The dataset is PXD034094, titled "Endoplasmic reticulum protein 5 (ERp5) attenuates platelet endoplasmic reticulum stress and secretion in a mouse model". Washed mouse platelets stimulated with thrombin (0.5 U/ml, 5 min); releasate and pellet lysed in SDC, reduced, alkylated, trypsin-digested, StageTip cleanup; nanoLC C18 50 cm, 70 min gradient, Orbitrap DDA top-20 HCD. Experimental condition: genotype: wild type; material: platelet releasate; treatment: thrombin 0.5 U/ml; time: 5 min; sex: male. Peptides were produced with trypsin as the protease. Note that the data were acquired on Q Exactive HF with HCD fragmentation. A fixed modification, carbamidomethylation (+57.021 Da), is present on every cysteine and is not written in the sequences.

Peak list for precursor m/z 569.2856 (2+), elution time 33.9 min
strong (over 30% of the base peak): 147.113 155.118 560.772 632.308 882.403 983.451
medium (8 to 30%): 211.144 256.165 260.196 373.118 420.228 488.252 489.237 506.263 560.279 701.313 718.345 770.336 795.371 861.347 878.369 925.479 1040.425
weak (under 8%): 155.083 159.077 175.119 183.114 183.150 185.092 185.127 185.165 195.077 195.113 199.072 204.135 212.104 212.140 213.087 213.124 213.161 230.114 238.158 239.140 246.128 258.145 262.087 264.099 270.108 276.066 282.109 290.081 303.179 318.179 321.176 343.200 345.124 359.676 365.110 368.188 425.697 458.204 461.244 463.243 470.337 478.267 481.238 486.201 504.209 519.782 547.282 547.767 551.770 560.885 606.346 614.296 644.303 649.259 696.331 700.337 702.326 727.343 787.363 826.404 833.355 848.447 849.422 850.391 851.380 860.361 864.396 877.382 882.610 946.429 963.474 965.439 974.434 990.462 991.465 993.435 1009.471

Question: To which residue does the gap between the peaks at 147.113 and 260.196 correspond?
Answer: The spacing comes out at 113.083. That corresponds to leucine or isoleucine (L/I), residue mass 113.084.

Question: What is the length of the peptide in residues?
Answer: Its length is 9 residues.

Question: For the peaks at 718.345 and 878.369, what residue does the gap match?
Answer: Gap: 160.024 | Match: cysteine (C) with carbamidomethylation | Residue mass: 160.031

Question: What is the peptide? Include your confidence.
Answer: (+26.02)-KTSYPDCIK
Estimated probability: 0.90

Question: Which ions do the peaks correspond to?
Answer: y1 at 147.113, y2 at 260.196, y3 at 420.228, y5 at 632.308, y6 at 795.371, y7 at 882.403, y8 at 983.451, b1 at 155.118, b2 at 256.165, b3 at 343.200, b4 at 506.263, b6 at 718.345, b6(2+) at 359.676, b7 at 878.369, b8 at 991.465, y5-H2O at 614.296, y7-H2O at 864.396, y8-H2O at 965.439, b2-H2O at 238.158, b2-NH3 at 239.140, b4-H2O at 488.252, b4-NH3 at 489.237, b6-H2O at 700.337, b6-NH3 at 701.313, b7-H2O at 860.361, b7-NH3 at 861.347, b8-NH3 at 974.434, a4 at 478.267, prec-H2O(2+) at 560.279, prec-NH3(2+) at 560.772, PD-CO internal at 185.092, PD internal at 213.087, DC internal at 276.066, PDC internal at 373.118, PDCI internal at 486.201

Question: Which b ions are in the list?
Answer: b1, b2, b3, b4, b6, b7 and b8.

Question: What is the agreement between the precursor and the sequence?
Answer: +2.7 ppm, based on a calculated m/z of 569.2841.